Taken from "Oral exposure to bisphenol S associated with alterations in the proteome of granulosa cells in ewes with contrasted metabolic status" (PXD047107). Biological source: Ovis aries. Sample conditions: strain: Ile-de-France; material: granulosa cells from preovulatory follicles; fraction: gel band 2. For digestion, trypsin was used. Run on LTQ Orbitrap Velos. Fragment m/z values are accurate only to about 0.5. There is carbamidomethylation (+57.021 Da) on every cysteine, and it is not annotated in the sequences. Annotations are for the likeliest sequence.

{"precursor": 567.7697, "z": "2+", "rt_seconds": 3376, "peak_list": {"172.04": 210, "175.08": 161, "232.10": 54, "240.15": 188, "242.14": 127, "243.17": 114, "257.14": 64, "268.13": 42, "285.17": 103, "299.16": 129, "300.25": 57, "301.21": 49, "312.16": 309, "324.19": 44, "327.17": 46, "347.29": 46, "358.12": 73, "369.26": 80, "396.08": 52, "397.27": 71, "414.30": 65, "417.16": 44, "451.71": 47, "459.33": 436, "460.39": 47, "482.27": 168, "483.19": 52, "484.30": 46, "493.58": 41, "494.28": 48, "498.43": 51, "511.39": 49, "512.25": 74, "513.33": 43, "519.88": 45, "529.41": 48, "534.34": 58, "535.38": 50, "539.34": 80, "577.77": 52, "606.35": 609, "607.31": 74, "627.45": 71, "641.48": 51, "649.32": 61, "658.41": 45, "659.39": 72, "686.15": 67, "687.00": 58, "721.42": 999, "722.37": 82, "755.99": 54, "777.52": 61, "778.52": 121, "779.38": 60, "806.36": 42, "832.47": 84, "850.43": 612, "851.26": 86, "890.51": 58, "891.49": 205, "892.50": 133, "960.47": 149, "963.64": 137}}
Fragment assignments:
| m/z | ion |
|---|---|
| 172.04 | b2 |
| 175.08 | y1 |
| 257.14 | a3 |
| 268.13 | b3-NH3 |
| 285.17 | b3 |
| 312.16 | y2 |
| 397.27 | b4-NH3 |
| 414.30 | b4 |
| 459.33 | y3 |
| 460.39 | y3 iso1 |
| 482.27 | y7++ |
| 512.25 | b5-NH3 |
| 539.34 | y8++ |
| 606.35 | y4 |
| 607.31 | y4 iso1 |
| 658.41 | b6-H2O |
| 659.39 | b6-NH3 |
| 721.42 | y5 |
| 722.37 | y5 iso1 |
| 806.36 | b7-NH3 |
| 832.47 | y6-H2O |
| 850.43 | y6 |
| 851.26 | y6 iso1 |
| 960.47 | b8 |
| 963.64 | y7 |
Peptide matches:
#1 GNLEDFFHR | 99%
Modified residues: none; Calculated monoisotopic mass: 1133.5254 Da; Mass error: -0.5 ppm; Explained intensity: 64%; Bond coverage: 8 of 8; Precursor neutral mass: 1133.525 Da; Stretches of unproven order: none